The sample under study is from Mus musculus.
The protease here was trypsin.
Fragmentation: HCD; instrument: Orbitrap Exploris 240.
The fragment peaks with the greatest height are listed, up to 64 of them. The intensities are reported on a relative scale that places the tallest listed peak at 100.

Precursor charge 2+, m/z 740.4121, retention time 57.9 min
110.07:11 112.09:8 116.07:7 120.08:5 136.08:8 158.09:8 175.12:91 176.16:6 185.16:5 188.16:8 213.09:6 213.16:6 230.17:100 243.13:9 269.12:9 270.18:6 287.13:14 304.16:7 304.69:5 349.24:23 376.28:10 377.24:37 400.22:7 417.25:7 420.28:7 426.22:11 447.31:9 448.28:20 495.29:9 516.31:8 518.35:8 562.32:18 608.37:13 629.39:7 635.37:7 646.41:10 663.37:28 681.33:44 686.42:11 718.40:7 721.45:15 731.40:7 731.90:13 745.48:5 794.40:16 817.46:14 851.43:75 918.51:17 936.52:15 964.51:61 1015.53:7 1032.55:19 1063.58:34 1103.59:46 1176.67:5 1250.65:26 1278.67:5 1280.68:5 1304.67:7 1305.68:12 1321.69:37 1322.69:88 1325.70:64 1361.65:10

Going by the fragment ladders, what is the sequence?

Neutral precursor mass: 1478.810 Da, from m/z 740.4121 at charge 2+.

y series, read from the C-terminus, beginning at water plus a proton (19.018):
y1 175.12: +156.10 = R
y2 304.16: +129.04 = E
y3 417.25: +113.09 = L/I
y4 516.31: +99.06 = V
y6 686.42: +170.11 = a gap (could be A + V, or G + L/I, in either order)
y7 817.46: +131.04 = M
y8 918.51: +101.05 = T
y9 1032.55: +114.04 = N
y10 1103.59: +71.04 = A
Mass difference, last y ion to MH+: 376.23 = F with the terminal +229.16

Take a proton (1.007) as the start and read the b series from the N-terminus:
b1 377.24: +376.23 = F with the terminal +229.16
b2 448.28: +71.04 = A
b3 562.32: +114.04 = N
b4 663.37: +101.05 = T
b5 794.40: +131.03 = M
b6 851.43: +57.03 = G
b7 964.51: +113.08 = L/I
b8 1063.58: +99.07 = V
b9 1176.67: +113.09 = L/I
Final b -> MH+ less water: 285.14 = a gap (could be E + R, or V + W, in either order)

The sequence assigned to this spectrum is (+229.16)-FANTMGLVIER, and its computed mass is 1478.812 Da. These steps cannot tell L from I.

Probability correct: 0.99
Fragment assignments: 112.09: immonium R-NH3 | 120.08: immonium F | 158.09: y1-NH3 | 175.12: y1 | 185.16: internal LV-CO | 213.16: internal LV | 230.17: cleaved tag | 243.13: internal IE | 270.18: internal GLV | 287.13: y2-NH3 | 304.16: y2 | 349.24: a1 | 377.24: b1 | 400.22: y3-NH3 | 417.25: y3 | 420.28: a2 | 448.28: b2 | 516.31: y4 | 562.32: b3 | 635.37: a4 | 663.37: b4 | 686.42: y6 | 731.40: precursor-H2O++ | 731.90: precursor-NH3++ | 794.40: b5 | 817.46: y7 | 851.43: b6 | 918.51: y8 | 936.52: a7 | 964.51: b7 | 1015.53: y9-NH3 | 1032.55: y9 | 1063.58: b8 | 1103.59: y10 | 1176.67: b9